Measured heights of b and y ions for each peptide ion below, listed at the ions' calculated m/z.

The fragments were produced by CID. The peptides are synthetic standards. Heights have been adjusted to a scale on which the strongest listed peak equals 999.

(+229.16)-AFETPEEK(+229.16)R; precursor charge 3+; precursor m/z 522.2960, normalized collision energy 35
```text
175.119 : 70 "y1+"
266.692 : 420 "y2++"
301.207 : 60 "b1+"
331.213 : 250 "y3++"
395.735 : 20 "y4++"
444.261 : 90 "y5++"
448.276 : 80 "b2+"
494.785 : 999 "y6++"
532.377 : 30 "y2+"
559.306 : 30 "y7++"
577.318 : 599 "b3+"
632.840 : 120 "y8++"
661.419 : 30 "y3+"
678.366 : 240 "b4+"
695.885 : 330 "b8++"
887.515 : 40 "y5+"
904.461 : 100 "b6+"
1033.504 : 130 "b7+"
```

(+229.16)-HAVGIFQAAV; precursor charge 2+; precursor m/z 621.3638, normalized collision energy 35
```text
354.224 : 10 "b5++"
388.219 : 10 "y4+"
427.758 : 30 "b6++"
438.266 : 10 "b2+"
491.787 : 350 "b7++"
527.306 : 999 "b8++"
535.287 : 40 "y5+"
537.335 : 30 "b3+"
562.824 : 879 "b9++"
594.356 : 10 "b4+"
707.440 : 120 "b5+"
854.509 : 60 "b6+"
982.567 : 20 "b7+"
```

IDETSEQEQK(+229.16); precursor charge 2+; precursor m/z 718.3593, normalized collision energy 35
```text
229.118 : 15 "b2+"
358.161 : 106 "b3+"
376.276 : 908 "y1+"
445.743 : 45 "y5++"
459.209 : 379 "b4+"
489.259 : 76 "y6++"
504.334 : 999 "y2+"
539.783 : 91 "y7++"
546.241 : 106 "b5+"
604.304 : 166 "y8++"
633.377 : 939 "y3+"
661.817 : 76 "y9++"
675.283 : 863 "b6+"
761.435 : 726 "y4+"
803.342 : 333 "b7+"
890.478 : 394 "y5+"
932.384 : 454 "b8+"
977.510 : 605 "y6+"
1060.443 : 560 "b9+"
1078.558 : 166 "y7+"
1207.600 : 76 "y8+"
```

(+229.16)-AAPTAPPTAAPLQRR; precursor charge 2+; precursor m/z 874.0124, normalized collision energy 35
```text
301.207 : 311 "b1+"
331.220 : 13 "y2+"
372.244 : 661 "b2+"
469.297 : 39 "b3+"
553.825 : 65 "y10++"
570.345 : 376 "b4+"
572.363 : 26 "y4+"
589.344 : 26 "y11++"
639.867 : 78 "y12++"
641.382 : 999 "b5+"
669.415 : 117 "y5+"
688.394 : 597 "y13++"
723.912 : 389 "y14++"
738.435 : 65 "b6+"
740.453 : 65 "y6+"
786.957 : 636 "b14++"
811.490 : 78 "y7+"
835.488 : 130 "b7+"
912.537 : 13 "y8+"
936.535 : 39 "b8+"
1007.572 : 130 "b9+"
1009.590 : 26 "y9+"
1078.609 : 260 "b10+"
1106.643 : 597 "y10+"
1175.662 : 13 "b11+"
1177.680 : 104 "y11+"
1278.728 : 13 "y12+"
1288.746 : 39 "b12+"
1375.781 : 246 "y13+"
1416.805 : 65 "b13+"
1446.818 : 52 "y14+"
1572.906 : 856 "b14+"
```

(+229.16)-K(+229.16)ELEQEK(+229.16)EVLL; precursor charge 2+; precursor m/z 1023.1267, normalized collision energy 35
```text
587.428 : 60 "b1+"
716.471 : 70 "b2+"
786.982 : 170 "b7++"
829.555 : 50 "b3+"
830.555 : 100 "y5+"
851.503 : 909 "b8++"
901.037 : 979 "b9++"
957.579 : 999 "b10++"
958.597 : 170 "b4+"
959.597 : 80 "y6+"
1086.656 : 40 "b5+"
1087.656 : 70 "y7+"
1215.698 : 100 "b6+"
1216.699 : 70 "y8+"
1329.783 : 60 "y9+"
1458.825 : 40 "y10+"
```

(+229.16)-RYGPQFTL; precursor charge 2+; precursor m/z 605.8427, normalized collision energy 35
```text
233.150 : 30 "y2+"
352.208 : 30 "b4++"
386.271 : 60 "b1+"
416.237 : 180 "b5++"
489.772 : 160 "b6++"
508.277 : 30 "y4+"
540.295 : 490 "b7++"
549.335 : 999 "b2+"
662.351 : 10 "y6+"
825.414 : 10 "y7+"
831.467 : 80 "b5+"
978.536 : 50 "b6+"
```

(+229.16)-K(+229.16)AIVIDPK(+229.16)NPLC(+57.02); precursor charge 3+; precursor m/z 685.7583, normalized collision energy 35
```text
294.218 : 40 "b1++"
329.736 : 110 "b2++"
386.278 : 360 "b3++"
389.185 : 50 "y3+"
435.812 : 350 "b4++"
479.273 : 40 "y6++"
492.355 : 220 "b5++"
503.228 : 20 "y4+"
549.868 : 999 "b6++"
587.428 : 20 "b1+"
593.329 : 10 "y8++"
598.394 : 10 "b7++"
658.465 : 30 "b2+"
771.549 : 30 "b3+"
777.023 : 110 "b8++"
834.045 : 350 "b9++"
860.486 : 40 "y5+"
870.618 : 60 "b4+"
939.113 : 120 "b11++"
957.539 : 569 "y6+"
983.702 : 30 "b5+"
1072.566 : 80 "y7+"
1098.729 : 170 "b6+"
1185.650 : 40 "y8+"
1284.718 : 30 "y9+"
```

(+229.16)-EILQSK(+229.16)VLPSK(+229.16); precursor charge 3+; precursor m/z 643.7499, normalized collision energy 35
```text
359.213 : 100 "b1+"
376.276 : 270 "y1+"
386.760 : 10 "y5++"
463.308 : 30 "y2+"
472.297 : 80 "b2+"
560.361 : 729 "y3+"
565.389 : 110 "y6++"
579.368 : 490 "b6++"
585.381 : 70 "b3+"
608.905 : 110 "y7++"
628.903 : 609 "b7++"
672.934 : 80 "y8++"
673.445 : 250 "y4+"
685.445 : 999 "b8++"
713.440 : 80 "b4+"
729.476 : 110 "y9++"
733.971 : 10 "b9++"
772.513 : 90 "y5+"
777.487 : 40 "b10++"
786.018 : 110 "y10++"
800.472 : 20 "b5+"
1129.771 : 250 "y6+"
1216.803 : 10 "y7+"
1369.882 : 30 "b8+"
```

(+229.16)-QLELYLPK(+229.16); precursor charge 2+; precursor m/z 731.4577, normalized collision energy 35
```text
358.229 : 210 "b1+"
376.276 : 120 "y1+"
471.313 : 130 "b2+"
473.328 : 999 "y2+"
586.413 : 200 "y3+"
600.355 : 380 "b3+"
713.440 : 300 "b4+"
749.476 : 190 "y4+"
862.560 : 200 "y5+"
876.503 : 490 "b5+"
989.587 : 669 "b6+"
991.603 : 190 "y6+"
1104.687 : 190 "y7+"
```

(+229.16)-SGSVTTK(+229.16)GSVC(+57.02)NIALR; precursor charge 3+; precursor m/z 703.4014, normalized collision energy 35
```text
317.202 : 48 "b1+"
359.240 : 48 "y3+"
374.224 : 24 "b2+"
461.256 : 71 "b3+"
472.324 : 48 "y4+"
495.263 : 24 "y9++"
560.324 : 309 "b4+"
586.367 : 71 "y5+"
588.853 : 119 "b8++"
632.369 : 238 "b9++"
661.372 : 238 "b5+"
673.892 : 309 "y10++"
681.903 : 999 "b10++"
724.416 : 95 "y11++"
746.398 : 95 "y6+"
761.919 : 119 "b11++"
762.419 : 95 "b6+"
774.940 : 119 "y12++"
818.940 : 547 "b12++"
824.474 : 48 "y13++"
845.466 : 71 "y7+"
867.990 : 71 "y14++"
875.482 : 262 "b13++"
896.501 : 95 "y15++"
911.001 : 571 "b14++"
932.498 : 71 "y8+"
967.543 : 380 "b15++"
989.520 : 143 "y9+"
```

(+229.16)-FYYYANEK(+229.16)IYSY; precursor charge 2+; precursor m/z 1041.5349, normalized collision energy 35
```text
377.239 : 150 "b1+"
540.302 : 210 "b2+"
703.365 : 260 "b3+"
769.408 : 819 "b8++"
771.888 : 10 "y10++"
825.950 : 969 "b9++"
866.429 : 250 "b4+"
902.518 : 230 "y5+"
907.482 : 999 "b10++"
937.466 : 270 "b5+"
950.998 : 639 "b11++"
1031.561 : 50 "y6+"
1051.509 : 70 "b6+"
1145.604 : 160 "y7+"
1180.551 : 190 "b7+"
1216.641 : 250 "y8+"
1379.704 : 270 "y9+"
1537.809 : 20 "b8+"
1542.768 : 210 "y10+"
1650.893 : 10 "b9+"
1705.831 : 170 "y11+"
```

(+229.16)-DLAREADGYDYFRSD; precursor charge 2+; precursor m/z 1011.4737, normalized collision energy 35
```text
345.197 : 50 "b1+"
377.178 : 20 "y3+"
458.281 : 20 "b2+"
500.767 : 20 "b7++"
524.246 : 10 "y4+"
529.318 : 20 "b3+"
668.323 : 90 "b10++"
669.268 : 70 "y11++"
685.419 : 50 "b4+"
687.310 : 789 "y5+"
747.318 : 20 "y12++"
749.854 : 30 "b11++"
782.837 : 80 "y13++"
802.337 : 80 "y6+"
814.462 : 80 "b5+"
823.388 : 40 "b12++"
839.379 : 909 "y14++"
885.499 : 50 "b6+"
901.439 : 180 "b13++"
944.955 : 400 "b14++"
965.400 : 40 "y7+"
1000.526 : 629 "b7+"
1022.421 : 999 "y8+"
1057.548 : 10 "b8+"
1137.448 : 30 "y9+"
1208.485 : 50 "y10+"
1220.611 : 30 "b9+"
1335.638 : 559 "b10+"
1337.528 : 50 "y11+"
1498.701 : 10 "b11+"
1645.770 : 10 "b12+"
1677.750 : 30 "y14+"
```

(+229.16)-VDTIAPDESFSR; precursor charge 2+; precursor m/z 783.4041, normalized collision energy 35
```text
329.239 : 130 "b1+"
409.219 : 10 "y3+"
444.266 : 599 "b2+"
496.251 : 330 "y4+"
545.313 : 240 "b3+"
625.294 : 999 "y5+"
658.397 : 360 "b4+"
729.434 : 679 "b5+"
740.321 : 30 "y6+"
826.487 : 10 "b6+"
837.374 : 330 "y7+"
908.411 : 380 "y8+"
941.514 : 819 "b7+"
1021.495 : 180 "y9+"
1070.557 : 250 "b8+"
1122.543 : 749 "y10+"
1157.589 : 50 "b9+"
1237.570 : 310 "y11+"
1304.657 : 40 "b10+"
1391.689 : 60 "b11+"
```